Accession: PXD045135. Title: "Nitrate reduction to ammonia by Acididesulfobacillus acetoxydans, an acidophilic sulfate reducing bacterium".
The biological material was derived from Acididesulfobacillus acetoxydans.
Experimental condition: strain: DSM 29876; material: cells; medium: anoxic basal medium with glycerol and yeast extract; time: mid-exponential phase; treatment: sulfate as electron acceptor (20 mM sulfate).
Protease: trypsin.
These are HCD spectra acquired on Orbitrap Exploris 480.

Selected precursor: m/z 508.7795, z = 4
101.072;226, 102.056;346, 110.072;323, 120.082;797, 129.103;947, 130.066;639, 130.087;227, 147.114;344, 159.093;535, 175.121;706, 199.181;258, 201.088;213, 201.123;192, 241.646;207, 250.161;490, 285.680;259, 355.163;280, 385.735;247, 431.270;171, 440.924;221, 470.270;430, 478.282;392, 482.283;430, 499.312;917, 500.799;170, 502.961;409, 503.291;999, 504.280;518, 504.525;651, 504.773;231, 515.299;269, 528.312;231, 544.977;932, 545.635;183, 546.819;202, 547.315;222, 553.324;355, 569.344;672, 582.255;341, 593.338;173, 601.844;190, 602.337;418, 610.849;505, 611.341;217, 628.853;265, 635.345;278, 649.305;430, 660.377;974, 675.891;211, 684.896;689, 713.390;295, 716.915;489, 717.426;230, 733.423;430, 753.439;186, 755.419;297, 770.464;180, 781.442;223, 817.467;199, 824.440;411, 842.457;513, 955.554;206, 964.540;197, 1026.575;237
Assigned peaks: 101.072 -> a1; 102.056 -> Imm-E; 120.082 -> Imm-F; 175.121 -> y1; 431.270 -> y3; 478.282 -> y11+++; 504.280 -> parent-H2O++++; 504.525 -> parent-NH3++++; 504.773 -> parent-NH3++++ isotope; 544.977 -> y13+++; 546.819 -> y8++; 582.255 -> b6-H2O; 601.844 -> y9-H2O++; 602.337 -> y9-NH3++; 610.849 -> y9++; 635.345 -> y16+++; 660.377 -> y10++; 716.915 -> y11++; 781.442 -> y12++; 817.467 -> y6-H2O; 964.540 -> y7
What it could be:
#1 QGDVAEIVQKEFKEKQR: 99%
Modified residues: none; Elemental formula: C88H146N26O29; Calculated mass: 2031.0749 Da; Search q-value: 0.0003; From protein: NADH:ubiquinone reductase (H+-translocating) (DEACI_0615, A0A8S0WF70); Protein's organism: Acididesulfobacillus acetoxydans; Order not shown by the fragments: G2-V4, E11-E14, K15-Q16
Likely co-fragmented peptide: RLAEVWSLAPARR, 3+, precursor 508.97. Ions: 499.312 -> y4; 569.344 -> b5; 755.419 -> b6; 770.464 -> y7; 842.457 -> b7; 1026.575 -> b9